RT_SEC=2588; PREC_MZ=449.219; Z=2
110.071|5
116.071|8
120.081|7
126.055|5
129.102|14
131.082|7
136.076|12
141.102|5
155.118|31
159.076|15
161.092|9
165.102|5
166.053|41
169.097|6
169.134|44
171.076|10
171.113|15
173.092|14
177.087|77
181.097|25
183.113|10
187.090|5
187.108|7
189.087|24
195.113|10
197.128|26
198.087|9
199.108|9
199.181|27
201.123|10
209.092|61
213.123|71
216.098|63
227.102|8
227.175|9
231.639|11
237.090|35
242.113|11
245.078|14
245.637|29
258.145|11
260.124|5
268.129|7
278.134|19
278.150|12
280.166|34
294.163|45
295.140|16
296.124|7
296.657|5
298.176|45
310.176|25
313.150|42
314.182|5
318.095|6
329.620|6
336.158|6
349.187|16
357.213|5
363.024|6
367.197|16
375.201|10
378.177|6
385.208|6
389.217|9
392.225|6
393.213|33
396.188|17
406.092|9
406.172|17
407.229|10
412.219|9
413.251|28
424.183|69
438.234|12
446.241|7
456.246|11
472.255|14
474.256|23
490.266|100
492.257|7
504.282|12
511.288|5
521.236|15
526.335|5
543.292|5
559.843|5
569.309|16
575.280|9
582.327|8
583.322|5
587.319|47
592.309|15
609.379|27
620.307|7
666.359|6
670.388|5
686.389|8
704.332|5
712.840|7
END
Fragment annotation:
  177.087 y2
  424.183 b4
  209.092 b2
  298.176 int PVT
  313.150 int PSQ
  280.166 int PVT-H2O
  181.097 a2
  474.256 y5
  278.134 y3
  396.188 a4
  406.172 b4-H2O
  295.140 int PSQ-H2O
  521.236 b5
  159.076 y2-H2O
  592.309 a6
  456.246 y5-H2O
  412.219 int SQPV
  620.307 b6
  268.129 a3
  296.124 b3
  385.208 int PVTS
  704.332 b7-NH3
  260.124 y3-H2O
Top hit: (pyro)-QPSQPVTSA
Conf.: secure
Modifications: cyclisation to pyroglutamate on the N-terminus | Explained intensity: 31% | Cleavages seen: 6 of 8 | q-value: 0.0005 | Source protein: Tight junction protein 1 (TJP1, Q07157)

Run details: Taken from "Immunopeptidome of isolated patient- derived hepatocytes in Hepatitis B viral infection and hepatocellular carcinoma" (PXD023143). The biological source of the sample is Homo sapiens. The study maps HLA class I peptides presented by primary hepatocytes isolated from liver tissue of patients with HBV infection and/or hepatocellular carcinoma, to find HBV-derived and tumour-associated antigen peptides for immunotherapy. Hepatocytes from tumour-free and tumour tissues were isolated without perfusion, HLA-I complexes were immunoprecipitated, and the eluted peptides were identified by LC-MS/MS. Keep in mind that nobody digested this sample with a protease before measuring it. Setup: Orbitrap Fusion Lumos, HCD.